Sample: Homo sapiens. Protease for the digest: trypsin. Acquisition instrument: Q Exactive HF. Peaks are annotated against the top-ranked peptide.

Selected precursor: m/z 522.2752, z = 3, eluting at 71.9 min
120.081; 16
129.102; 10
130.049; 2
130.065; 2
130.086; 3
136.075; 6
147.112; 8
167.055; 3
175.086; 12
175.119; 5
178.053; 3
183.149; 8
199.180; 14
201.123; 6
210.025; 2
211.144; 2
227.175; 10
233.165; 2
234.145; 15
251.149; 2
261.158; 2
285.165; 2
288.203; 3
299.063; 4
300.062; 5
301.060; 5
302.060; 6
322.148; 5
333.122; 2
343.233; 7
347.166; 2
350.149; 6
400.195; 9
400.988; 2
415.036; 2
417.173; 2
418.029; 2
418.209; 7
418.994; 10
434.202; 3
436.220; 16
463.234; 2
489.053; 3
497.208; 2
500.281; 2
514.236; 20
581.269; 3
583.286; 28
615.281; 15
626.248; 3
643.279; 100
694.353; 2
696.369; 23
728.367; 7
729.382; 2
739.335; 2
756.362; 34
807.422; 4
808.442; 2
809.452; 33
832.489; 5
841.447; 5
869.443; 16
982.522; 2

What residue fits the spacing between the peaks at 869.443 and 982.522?
Observed difference: 113.079. Matching residue: leucine or isoleucine (L/I). Residue mass: 113.084.

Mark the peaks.
147.112 y1; 234.145 y2; 436.220 y3; 583.286 y4; 696.369 y5; 809.452 y6; 285.165 b2; 400.195 b3; 514.236 b4; 643.279 b5; 322.148 b5²⁺; 756.362 b6; 869.443 b7; 982.522 b8; 129.102 y1-H2O; 130.086 y1-NH3; 418.209 y3-H2O; 497.208 b4-NH3; 626.248 b5-NH3; 739.335 b6-NH3; 615.281 a5; 728.367 a6; 841.447 a7; 199.180 internal-IL-CO; 227.175 internal-IL; 233.165 internal-IF-CO; 261.158 internal-IF; 350.149 internal-FW(ox); 463.234 internal-IFW(ox); 120.081 imm. F

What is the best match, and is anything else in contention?
RQDNEILIFW(ox)SK
P(correct): 90%

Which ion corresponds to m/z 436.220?
The peak at m/z 436.220 belongs to y3, i.e. the last 3 residues (WSK), charge 1+.

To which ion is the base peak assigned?
The peak at m/z 643.279 comes from b5, that is, the first 5 residues (RQDNE), charge 1+.

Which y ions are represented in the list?
y1, y2, y3, y4, y5 and y6.

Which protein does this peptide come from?
C-reactive protein (CRP, P02741), residues 76 to 87.